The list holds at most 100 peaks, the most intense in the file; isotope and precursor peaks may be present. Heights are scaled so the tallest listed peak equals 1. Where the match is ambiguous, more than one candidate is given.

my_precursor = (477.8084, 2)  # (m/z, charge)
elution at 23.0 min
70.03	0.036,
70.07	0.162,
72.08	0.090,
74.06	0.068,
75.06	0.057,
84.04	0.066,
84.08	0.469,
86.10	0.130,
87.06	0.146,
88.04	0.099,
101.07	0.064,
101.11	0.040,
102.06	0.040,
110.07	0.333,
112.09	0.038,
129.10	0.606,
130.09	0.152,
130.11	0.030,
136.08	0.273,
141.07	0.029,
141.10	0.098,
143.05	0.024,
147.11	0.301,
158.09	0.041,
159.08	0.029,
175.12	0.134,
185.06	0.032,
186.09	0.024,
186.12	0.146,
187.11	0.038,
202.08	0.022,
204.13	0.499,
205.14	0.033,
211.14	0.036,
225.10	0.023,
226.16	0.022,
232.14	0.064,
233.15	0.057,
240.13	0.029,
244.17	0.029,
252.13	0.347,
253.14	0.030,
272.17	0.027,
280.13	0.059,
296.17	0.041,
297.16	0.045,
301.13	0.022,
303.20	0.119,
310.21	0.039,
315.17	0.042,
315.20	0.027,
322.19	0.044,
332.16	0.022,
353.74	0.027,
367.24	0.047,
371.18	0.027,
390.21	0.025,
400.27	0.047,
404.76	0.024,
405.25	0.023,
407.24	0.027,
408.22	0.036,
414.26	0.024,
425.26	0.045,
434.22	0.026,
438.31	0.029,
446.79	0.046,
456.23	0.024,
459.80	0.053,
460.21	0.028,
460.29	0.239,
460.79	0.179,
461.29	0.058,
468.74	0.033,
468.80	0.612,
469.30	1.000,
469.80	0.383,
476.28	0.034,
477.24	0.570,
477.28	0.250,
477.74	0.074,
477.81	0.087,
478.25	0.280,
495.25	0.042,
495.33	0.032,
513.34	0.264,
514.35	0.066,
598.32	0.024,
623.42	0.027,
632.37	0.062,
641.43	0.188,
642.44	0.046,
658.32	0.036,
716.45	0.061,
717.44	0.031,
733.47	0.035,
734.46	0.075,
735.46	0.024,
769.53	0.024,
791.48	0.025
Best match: (cam)-QKKPLVGK (85%)
Calculated mass: 953.6022 Da; Precursor error: +0.0 ppm; Matched intensity: 56%; Backbone bonds with an ion: 6 of 7; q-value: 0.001; Protein's organism: Homo sapiens; Measured neutral mass: 953.602 Da; Order taken from the database: P4-L5
Peak assignments: 70.07 (P immonium); 72.08 (V immonium); 84.04 (Q-NH3 immonium); 84.08 (K-NH3 immonium); 86.10 (L/I immonium); 101.07 (Q immonium); 101.11 (K immonium); 129.10 (y1-H2O); 130.09 (y1-NH3); 130.11 (y1-H2O 13C); 147.11 (y1); 158.09 (a1); 186.09 (b1); 186.12 (y2-H2O); 187.11 (y2-NH3); 204.13 (y2); 205.14 (y2 13C); 211.14 (internal PL); 226.16 (internal KP); 296.17 (b2-H2O); 297.16 (b2-NH3); 303.20 (y3); 310.21 (internal PLV); 367.24 (b6-H2O^2); 404.76 (b7^2); 438.31 (internal KPLV); 468.80 (parent-H2O^2); 469.30 (parent-NH3^2); 469.80 (parent-NH3^2 13C); 477.81 (parent^2); 513.34 (y5); 514.35 (y5 13C); 641.43 (y6); 642.44 (y6 13C); 733.47 (b6-H2O); 734.46 (b6-NH3); 735.46 (b6-NH3 13C); 769.53 (y7); 791.48 (b7-NH3)

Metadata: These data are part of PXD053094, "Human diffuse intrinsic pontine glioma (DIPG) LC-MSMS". The sample comes from Homo sapiens. Enzyme: trypsin. MS instrument: Q Exactive HF | fragmentation: HCD.